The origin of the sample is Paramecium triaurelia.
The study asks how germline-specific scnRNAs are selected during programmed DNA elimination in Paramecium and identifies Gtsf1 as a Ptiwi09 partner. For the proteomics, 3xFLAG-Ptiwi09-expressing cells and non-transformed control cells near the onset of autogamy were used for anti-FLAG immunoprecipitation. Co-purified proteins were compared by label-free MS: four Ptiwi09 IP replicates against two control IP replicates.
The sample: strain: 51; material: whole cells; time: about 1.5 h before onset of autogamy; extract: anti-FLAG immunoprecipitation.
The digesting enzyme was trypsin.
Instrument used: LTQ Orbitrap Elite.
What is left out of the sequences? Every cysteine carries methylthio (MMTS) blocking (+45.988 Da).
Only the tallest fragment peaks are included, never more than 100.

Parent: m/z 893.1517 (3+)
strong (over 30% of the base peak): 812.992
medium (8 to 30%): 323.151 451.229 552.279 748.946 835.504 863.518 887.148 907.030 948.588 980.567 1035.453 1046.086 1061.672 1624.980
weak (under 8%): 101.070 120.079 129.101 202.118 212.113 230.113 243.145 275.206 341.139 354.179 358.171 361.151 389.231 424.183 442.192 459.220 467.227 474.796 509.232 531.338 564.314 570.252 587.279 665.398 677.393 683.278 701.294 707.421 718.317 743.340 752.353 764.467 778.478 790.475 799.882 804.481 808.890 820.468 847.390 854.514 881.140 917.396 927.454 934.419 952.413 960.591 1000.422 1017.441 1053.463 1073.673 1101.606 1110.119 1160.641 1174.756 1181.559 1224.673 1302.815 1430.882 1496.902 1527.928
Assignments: {"812.992": "y14^2+", "980.567": "y17^2+", "835.504": "y7", "948.588": "y8", "1046.086": "y18^2+", "1061.672": "y9", "863.518": "y15^2+", "1035.453": "b9-18", "887.148": "precursor-18^3+", "907.030": "y16^2+", "451.229": "internal PPQQ", "1624.980": "y14", "1160.641": "y20^2+", "1527.928": "y13", "701.294": "b6-17", "1174.756": "y10", "804.481": "y14-17^2+", "230.113": "b2", "570.252": "b5-17", "442.192": "b4-17", "1110.119": "y19^2+", "665.398": "y5", "564.314": "internal PPQQL", "764.467": "y13^2+", "1302.815": "y11", "1101.606": "y19-17^2+", "459.220": "b4", "718.317": "b6", "358.171": "b3", "1224.673": "y21^2+", "587.279": "b5", "1053.463": "b9", "101.070": "a1", "778.478": "y6", "707.421": "y12-17^2+", "531.338": "y9^2+", "202.118": "a2", "854.514": "y15-18^2+", "474.796": "y8^2+", "120.079": "immonium F", "361.151": "internal TQM", "275.206": "y2", "129.101": "y1-18", "1430.882": "y12", "354.179": "internal PQQ", "243.145": "internal NK", "952.413": "b8"}
What it could be:
* QTQTQMFSTPPQQLILGIIYNKK | almost certain, 99%
Mods: none
Monoisotopic mass: 2676.4309 Da
Error: +0.9 ppm
Matched intensity: 79%
Bond coverage: 18 of 22
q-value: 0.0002
Neutral mass: 2676.433 Da